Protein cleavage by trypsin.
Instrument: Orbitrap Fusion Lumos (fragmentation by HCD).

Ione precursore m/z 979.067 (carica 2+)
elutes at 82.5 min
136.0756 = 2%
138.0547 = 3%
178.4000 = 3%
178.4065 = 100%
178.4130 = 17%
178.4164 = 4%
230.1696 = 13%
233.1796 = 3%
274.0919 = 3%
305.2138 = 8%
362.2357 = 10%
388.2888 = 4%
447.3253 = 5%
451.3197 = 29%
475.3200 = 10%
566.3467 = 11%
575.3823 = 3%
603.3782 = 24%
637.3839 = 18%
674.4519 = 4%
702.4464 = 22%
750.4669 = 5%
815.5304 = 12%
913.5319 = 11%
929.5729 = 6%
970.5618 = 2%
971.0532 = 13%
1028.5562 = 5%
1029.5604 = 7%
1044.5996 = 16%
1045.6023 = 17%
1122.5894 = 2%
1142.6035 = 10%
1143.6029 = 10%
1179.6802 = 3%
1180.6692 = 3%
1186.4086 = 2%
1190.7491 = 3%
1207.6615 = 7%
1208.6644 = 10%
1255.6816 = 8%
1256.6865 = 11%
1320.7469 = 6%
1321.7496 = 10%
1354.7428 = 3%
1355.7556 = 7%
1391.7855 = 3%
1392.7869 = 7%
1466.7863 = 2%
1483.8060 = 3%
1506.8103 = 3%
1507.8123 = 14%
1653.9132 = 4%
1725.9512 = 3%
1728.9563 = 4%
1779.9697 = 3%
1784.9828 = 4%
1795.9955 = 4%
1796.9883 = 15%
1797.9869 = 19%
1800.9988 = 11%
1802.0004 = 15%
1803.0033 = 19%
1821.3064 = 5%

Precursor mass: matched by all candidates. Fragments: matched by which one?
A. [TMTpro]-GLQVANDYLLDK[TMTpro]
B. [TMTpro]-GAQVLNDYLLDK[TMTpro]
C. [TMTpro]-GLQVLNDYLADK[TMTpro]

Option C. Ion types: b and y; matched: 10 for A, 5 for B and 20 for C.

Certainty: 0.99
Peak labels: 451.3197 -> y1; 603.3782 -> b3; 702.4464 -> b4; 637.3839 -> y3; 1045.6023 -> b7 13C; 1044.5996 -> b7; 815.5304 -> b5; 566.3467 -> y2; 1256.6865 -> y8 13C; 913.5319 -> y5; 475.3200 -> b2; 1143.6029 -> y7 13C; 362.2357 -> b1; 1142.6035 -> y7; 305.2138 -> whole tag; 1255.6816 -> y8; 1029.5604 -> y6 13C; 1207.6615 -> b8; 929.5729 -> b6; 1320.7469 -> b9; 750.4669 -> y4; 1028.5562 -> y6; 447.3253 -> a2; 674.4519 -> a4; 1391.7855 -> b10; 1506.8103 -> b11; 1354.7428 -> y9; 575.3823 -> a3; 136.0756 -> imm(Y)